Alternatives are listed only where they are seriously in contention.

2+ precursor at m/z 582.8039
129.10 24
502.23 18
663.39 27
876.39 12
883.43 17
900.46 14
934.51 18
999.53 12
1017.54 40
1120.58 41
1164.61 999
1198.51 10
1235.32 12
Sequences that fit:
1. TERDLREVF [very likely]
Modified residues: none | Molecular formula: C50H81N15O17 | Intensity explained: 89% | Cleavages seen: 4 of 8 | Observed mass: 1163.593 Da | Residues whose order the peaks leave open: T1-E2, R3-D4, L5-E7
Peaks accounted for: b4 502.23; y5 663.39; b7-NH3 883.43; b7 900.46; y7 934.51; b8 999.53; parent 1164.61

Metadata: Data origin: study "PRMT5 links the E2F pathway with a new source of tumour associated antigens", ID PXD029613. Biological source: Homo sapiens. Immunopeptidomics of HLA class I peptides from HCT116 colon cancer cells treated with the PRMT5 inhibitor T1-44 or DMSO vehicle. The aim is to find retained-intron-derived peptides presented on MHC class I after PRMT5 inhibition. Recorded for this sample: strain: HCT116; material: colon cancer cells. The workflow contained no protease digestion step. Spectra from Orbitrap Fusion Lumos.